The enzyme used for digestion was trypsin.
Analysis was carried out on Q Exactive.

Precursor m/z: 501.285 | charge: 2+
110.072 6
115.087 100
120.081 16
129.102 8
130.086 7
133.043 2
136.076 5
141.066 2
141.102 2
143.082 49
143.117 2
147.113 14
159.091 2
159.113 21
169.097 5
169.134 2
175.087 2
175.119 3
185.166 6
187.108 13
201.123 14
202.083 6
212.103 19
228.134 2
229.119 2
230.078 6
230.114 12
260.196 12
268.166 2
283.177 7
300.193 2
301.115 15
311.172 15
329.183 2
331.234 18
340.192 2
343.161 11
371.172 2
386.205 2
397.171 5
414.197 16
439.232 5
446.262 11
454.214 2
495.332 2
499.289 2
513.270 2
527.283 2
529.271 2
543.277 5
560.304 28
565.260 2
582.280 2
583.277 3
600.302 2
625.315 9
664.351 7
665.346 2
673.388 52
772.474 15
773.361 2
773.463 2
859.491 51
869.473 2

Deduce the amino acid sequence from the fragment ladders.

Precursor neutral mass is 1000.555 Da (m/z 501.285, charge state 2+).

y series, C-terminal residue first, counted from water plus a proton (19.018):
y1 147.113: +128.095 = K
y2 260.196: +113.083 = L/I
y3 331.234: +71.038 = A
y4 446.262: +115.028 = D
y5 560.304: +114.042 = N
y6 673.388: +113.084 = L/I
y8 859.491: +186.103 = a gap that could be S + V
What remains between the final y ion and the whole peptide (MH+)? 142.07 = tentatively A + A

The b ladder begins at 1.007 (a proton) and is read from the N-terminus:
b 143.082: +142.075 = tentatively A + A
b 230.114: +87.032 = S
b 329.183: +99.069 = V

So far the sequence reads (142.075 Da)SVLNDALK, with masses in place of the unread parts. L = Leu or Ile.

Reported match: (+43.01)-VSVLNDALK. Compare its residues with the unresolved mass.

(+43.01)-V weighs 142.074, for the gap of 142.075.
The peptide's calculated mass is 1000.555 Da.

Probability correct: 0.85
Annotated peaks: 115.087: a1; 129.102: y1-H2O; 130.086: y1-NH3; 143.082: b1; 147.113: y1; 159.113: int. SV-CO; 169.097: int. SV-H2O; 187.108: int. SV; 202.083: int. ND-CO; 212.103: b2-H2O; 228.134: int. LN; 230.078: int. ND; 230.114: b2; 260.196: y2; 300.193: int. SVL; 301.115: int. NDA; 311.172: b3-H2O; 329.183: b3; 331.234: y3; 343.161: int. LND; 414.197: int. LNDA; 446.262: y4; 543.277: y5-NH3; 560.304: y5; 673.388: y6; 859.491: y8